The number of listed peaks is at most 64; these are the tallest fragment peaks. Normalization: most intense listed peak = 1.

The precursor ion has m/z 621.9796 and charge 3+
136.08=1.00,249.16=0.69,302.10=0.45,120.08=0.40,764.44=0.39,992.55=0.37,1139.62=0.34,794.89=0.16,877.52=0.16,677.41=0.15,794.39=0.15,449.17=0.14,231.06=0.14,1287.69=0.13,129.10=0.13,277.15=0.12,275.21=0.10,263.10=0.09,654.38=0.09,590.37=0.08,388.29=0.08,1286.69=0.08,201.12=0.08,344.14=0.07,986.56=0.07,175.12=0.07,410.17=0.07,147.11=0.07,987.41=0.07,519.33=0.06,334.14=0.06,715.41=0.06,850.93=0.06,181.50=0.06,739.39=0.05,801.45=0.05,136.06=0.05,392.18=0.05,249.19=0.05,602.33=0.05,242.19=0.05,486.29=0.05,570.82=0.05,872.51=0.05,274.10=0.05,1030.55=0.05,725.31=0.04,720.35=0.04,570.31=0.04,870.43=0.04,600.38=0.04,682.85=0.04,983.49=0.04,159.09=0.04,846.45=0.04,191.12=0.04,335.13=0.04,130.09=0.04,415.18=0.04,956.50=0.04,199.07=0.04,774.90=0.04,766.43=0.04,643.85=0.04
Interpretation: YLDDAFFDLSSAMLKK - secure
Chemical formula: C86H130N18O26S | Calculated monoisotopic mass: 1862.9124 Da | Precursor mass error: +2.4 ppm | Matched intensity: 80% | Stretches of unproven order: D4-A5
Identified fragments:
  147.11 y1
  275.21 y2
  388.29 y3
  519.33 y4
  590.37 y5
  677.41 y6
  764.44 y7
  877.52 y8
  992.55 y9
  1139.62 y10
  570.31 y10++
  1286.69 y11
  643.85 y11++
  794.39 y14++
  850.93 y15++
  277.15 b2
  392.18 b3
  725.31 b6
  987.41 b8
  129.10 y1-H2O
  130.09 y1-NH3
  249.16 a2
  201.12 int(LS)
  231.06 int(DD)
  242.19 int(LK)
  263.10 int(FD)
  302.10 int(DDA)
  334.14 int(DAF)
  344.14 int(LDD)
  410.17 int(FFD)
  415.18 int(LDDA)
  449.17 int(DDAF)
  120.08 Imm-F
  136.08 Imm-Y
  794.89 y14++ 13C

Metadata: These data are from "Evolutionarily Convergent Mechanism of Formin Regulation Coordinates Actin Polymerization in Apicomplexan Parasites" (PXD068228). Sample species: Toxoplasma gondii ME49. Experimental condition: strain: ME49; extract: in-gel tryptic digest. Enzyme: trypsin. Instrument: Orbitrap Eclipse.